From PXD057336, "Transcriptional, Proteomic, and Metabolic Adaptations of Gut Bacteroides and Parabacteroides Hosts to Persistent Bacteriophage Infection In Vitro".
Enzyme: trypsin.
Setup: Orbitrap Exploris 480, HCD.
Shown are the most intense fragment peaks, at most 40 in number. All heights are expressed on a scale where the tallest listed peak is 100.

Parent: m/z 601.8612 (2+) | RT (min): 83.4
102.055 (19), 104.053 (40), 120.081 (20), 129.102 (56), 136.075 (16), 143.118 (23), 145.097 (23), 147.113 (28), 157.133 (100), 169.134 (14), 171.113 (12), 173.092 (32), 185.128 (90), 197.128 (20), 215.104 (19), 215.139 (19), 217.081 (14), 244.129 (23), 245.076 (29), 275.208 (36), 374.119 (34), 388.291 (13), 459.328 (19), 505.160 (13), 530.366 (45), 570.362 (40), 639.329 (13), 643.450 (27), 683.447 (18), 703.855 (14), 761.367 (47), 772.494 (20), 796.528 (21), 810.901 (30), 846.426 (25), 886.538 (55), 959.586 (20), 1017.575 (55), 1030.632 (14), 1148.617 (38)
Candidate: TAAYLLPVLNK
Probability correct: 99%
Mods: none
Molecular formula: C57H95N13O15
Calculated mass: 1201.7071 Da
Precursor mass error: +0.7 ppm
Intensity explained: 24%
Cleavages seen: 6 of 10
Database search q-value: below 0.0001
Measured neutral mass: 1201.708 Da
Assigned peaks:
102.055 19 ?
104.053 40 ?
120.081 20 ?
129.102 56 y1-18
136.075 16 Imm-Y
143.118 23 ?
145.097 23 a2
147.113 28 y1
157.133 100 ?
169.134 14 ?
171.113 12 ?
173.092 32 b2
185.128 90 ?
197.128 20 ?
215.104 19 ?
215.139 19 ?
217.081 14 ?
244.129 23 b3
245.076 29 ?
275.208 36 ?
374.119 34 ?
388.291 13 ?
459.328 19 ?
505.160 13 ?
530.366 45 ?
570.362 40 y5
639.329 13 ?
643.450 27 ?
683.447 18 y6
703.855 14 ?
761.367 47 ?
772.494 20 ?
796.528 21 y7
810.901 30 ?
846.426 25 ?
886.538 55 ?
959.586 20 y8
1017.575 55 ?
1030.632 14 y9
1148.617 38 ?
Looks chimeric with: LAVDEEMMNEIAAIKK/3 at m/z 602.31, with b2 at 185.128; y2 at 275.208; y3 at 388.291; y4 at 459.328; y5 at 530.366; y6 at 643.450; y7 at 772.494; y8 at 886.538; y9 at 1017.575; y10 at 1148.617